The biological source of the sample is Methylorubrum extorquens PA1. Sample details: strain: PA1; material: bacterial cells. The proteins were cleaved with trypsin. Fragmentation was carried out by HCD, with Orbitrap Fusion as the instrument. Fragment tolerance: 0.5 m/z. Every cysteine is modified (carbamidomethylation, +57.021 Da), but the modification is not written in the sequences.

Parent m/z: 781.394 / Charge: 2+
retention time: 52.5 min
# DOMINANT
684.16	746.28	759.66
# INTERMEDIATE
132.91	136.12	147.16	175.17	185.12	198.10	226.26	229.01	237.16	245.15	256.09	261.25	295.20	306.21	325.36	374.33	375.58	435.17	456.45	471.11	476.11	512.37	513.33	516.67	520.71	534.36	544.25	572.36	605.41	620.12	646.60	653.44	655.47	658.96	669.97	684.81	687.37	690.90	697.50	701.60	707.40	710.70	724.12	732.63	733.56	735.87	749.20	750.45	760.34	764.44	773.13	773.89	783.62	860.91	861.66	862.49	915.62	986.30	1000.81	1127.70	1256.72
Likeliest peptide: TASWVRPTLDEMR, 90%
Modified residues: none
Cleavages seen: 5 of 12
Residues whose order the peaks leave open: T1-R6, T8-D10
Fragment annotation: 175.17 y1, 306.21 y2, 435.17 y3, 764.44 y6, 861.66 y7, 862.49 y7 isotope, 1127.70 b10, 1256.72 b11